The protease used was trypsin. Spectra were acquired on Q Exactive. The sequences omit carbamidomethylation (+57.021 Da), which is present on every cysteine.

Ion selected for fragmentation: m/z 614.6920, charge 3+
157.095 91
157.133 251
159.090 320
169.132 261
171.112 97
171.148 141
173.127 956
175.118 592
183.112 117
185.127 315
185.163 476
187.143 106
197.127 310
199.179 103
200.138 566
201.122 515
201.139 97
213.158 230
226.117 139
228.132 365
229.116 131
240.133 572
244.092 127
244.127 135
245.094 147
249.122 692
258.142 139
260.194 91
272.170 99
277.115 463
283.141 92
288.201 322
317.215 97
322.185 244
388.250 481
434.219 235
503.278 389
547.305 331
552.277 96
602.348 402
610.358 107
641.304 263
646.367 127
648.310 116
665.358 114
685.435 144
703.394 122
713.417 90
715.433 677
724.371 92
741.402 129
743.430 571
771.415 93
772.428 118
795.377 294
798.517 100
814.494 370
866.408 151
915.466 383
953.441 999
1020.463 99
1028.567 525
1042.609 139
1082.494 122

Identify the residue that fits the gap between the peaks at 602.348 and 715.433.
The spacing comes out at 113.085. That corresponds to leucine or isoleucine (L/I), residue mass 113.084.

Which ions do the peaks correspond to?
260.194 y2+, 317.215 y3+, 388.250 y4+, 503.278 y5+, 602.348 y6+, 715.433 y7+, 814.494 y8+, 1042.609 y10+, 743.430 y14++, 258.142 b3+, 915.466 b9+, 1028.567 b10+, 240.133 b3-H2O+, 244.092 int(DAG)

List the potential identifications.
1. GTVVSIDKDIVLVDAGLK, 0.99

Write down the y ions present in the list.
y2, y3, y4, y5, y6, y7, y8, y10 and y14.